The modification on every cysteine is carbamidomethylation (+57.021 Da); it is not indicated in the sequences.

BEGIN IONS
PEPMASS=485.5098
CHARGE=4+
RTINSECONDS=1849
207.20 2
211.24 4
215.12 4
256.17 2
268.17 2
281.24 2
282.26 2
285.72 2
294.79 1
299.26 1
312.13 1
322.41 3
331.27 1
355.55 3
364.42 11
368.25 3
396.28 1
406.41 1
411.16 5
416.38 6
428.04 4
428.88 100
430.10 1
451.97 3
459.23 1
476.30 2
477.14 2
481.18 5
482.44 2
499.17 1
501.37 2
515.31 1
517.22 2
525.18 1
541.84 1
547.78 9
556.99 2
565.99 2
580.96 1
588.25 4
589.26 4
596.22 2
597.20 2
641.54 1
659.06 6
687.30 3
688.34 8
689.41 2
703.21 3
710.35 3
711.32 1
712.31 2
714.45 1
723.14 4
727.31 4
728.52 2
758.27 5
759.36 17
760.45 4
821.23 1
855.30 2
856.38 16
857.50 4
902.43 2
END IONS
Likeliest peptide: QAVPVKWEVAKDEHFR - 98%
Mods: none
Molecular formula: C89H135N25O24
Calculated monoisotopic mass: 1938.0112 Da
Precursor error: -0.6 ppm
Bonds covered: 8 of 15
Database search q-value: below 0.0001
From protein: Alkaline phosphatase D (phoD, P42251)
Measured neutral mass: 1938.010 Da
Peak identities: y13+++ 547.78; y6++ 416.38; y10++ 659.06; y11++ 723.14; y4 588.25; y5 703.21; y9++ 565.99; y8++ 501.37; b3-H2O 281.24

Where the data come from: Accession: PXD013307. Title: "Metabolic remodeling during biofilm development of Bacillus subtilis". The analysed material came from Bacillus subtilis subsp. subtilis NCIB 3610 = ATCC 6051 = DSM 10. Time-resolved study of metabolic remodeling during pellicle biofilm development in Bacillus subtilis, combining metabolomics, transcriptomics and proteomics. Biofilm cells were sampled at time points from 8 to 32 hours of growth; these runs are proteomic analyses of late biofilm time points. Sample conditions: strain: NCIB 3610; material: pellicle biofilm cells; time: 28 h. enzyme=trypsin. The data were collected using HCD fragmentation. MS2 resolution: low (0.5 m/z tolerance).